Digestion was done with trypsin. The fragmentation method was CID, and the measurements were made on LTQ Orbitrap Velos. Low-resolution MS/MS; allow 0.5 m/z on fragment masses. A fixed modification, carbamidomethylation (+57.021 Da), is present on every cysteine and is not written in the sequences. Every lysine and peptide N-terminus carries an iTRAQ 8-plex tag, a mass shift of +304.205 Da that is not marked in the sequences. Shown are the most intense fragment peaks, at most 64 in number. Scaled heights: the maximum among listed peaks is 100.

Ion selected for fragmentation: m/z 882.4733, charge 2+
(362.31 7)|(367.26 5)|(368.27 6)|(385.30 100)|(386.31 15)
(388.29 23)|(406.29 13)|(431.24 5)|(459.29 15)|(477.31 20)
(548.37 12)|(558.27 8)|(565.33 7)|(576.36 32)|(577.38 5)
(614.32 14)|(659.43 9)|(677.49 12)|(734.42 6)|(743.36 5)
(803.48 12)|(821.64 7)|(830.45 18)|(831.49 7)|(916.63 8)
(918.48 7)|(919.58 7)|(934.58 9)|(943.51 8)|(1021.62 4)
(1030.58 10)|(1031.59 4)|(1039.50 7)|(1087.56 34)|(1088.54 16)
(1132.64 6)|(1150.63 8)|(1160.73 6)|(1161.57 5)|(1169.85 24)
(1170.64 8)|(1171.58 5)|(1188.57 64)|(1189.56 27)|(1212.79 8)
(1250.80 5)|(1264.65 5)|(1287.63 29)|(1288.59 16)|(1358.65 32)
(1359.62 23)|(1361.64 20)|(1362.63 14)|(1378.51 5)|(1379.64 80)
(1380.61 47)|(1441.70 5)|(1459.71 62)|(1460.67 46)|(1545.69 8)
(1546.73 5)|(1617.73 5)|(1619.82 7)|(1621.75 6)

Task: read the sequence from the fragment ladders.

The 2+ precursor ion, m/z 882.4733, has neutral mass 1762.932 Da.

y ions: C-terminus first, starting mass water plus a proton (19.018):
y ion 385.30: +366.28 = an unassigned stretch
y ion 614.32: +229.02 = possibly D + N, or Q + T
y ion 743.36: +129.04 = E
y ion 830.45: +87.09 = S
y ion 943.51: +113.06 = L/I
y ion 1030.58: +87.07 = S
y ion 1087.56: +56.98 = G
y ion 1188.57: +101.01 = T
y ion 1287.63: +99.06 = V
y ion 1358.65: +71.02 = A
Interval from the last y ion to the full peptide (MH+): 405.29 = T with the terminal +304.21

b series, reading in from the N-terminus, initial value a proton (1.007):
b1 406.29: +405.28 = T with the terminal +304.21
b2 477.31: +71.02 = A
b3 576.36: +99.05 = V
b4 677.49: +101.13 = T
b5 734.42: +56.93 = G
b6 821.64: +87.22 = S
b7 934.58: +112.94 = L/I
b8 1021.62: +87.04 = S
b9 1150.63: +129.01 = E
b10 1264.65: +114.02 = N
b11 1379.64: +114.99 = D
Step from the final b ion to the whole peptide (MH+ - H2O): 366.29 = an unassigned stretch

These steps get as far as TAVTGSLSEND[366.28 Da], leaving the gaps open. L stands for leucine or isoleucine, which have the same mass.

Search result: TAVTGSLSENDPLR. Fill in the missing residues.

366.28 Da is PLR, whose residues add up to 366.238.
Calculated mass 1762.937 Da; observed 1762.932 Da.

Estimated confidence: very high
Ion assignments: y3-H2O at 367.26 | y3-NH3 at 368.27 | y3 at 385.30 | y3 isotope at 386.31 | b1 at 406.29 | b2-H2O at 459.29 | b2 at 477.31 | a3 at 548.37 | b3-H2O at 558.27 | b3 at 576.36 | b3 isotope at 577.38 | y5 at 614.32 | b4-H2O at 659.43 | b4 at 677.49 | b5 at 734.42 | y6 at 743.36 | b6-H2O at 803.48 | b6 at 821.64 | y7 at 830.45 | y7 isotope at 831.49 | b7-H2O at 916.63 | b7 at 934.58 | y8 at 943.51 | b8 at 1021.62 | y9 at 1030.58 | y9 isotope at 1031.59 | y10 at 1087.56 | y10 isotope at 1088.54 | b9-H2O at 1132.64 | b9 at 1150.63 | y11 at 1188.57 | y11 isotope at 1189.56 | b10 at 1264.65 | y12 at 1287.63 | y12 isotope at 1288.59 | y13 at 1358.65 | y13 isotope at 1359.62 | b11-H2O at 1361.64 | b11 at 1379.64 | b11 isotope at 1380.61 | b12-NH3 at 1459.71 | b12-NH3 isotope at 1460.67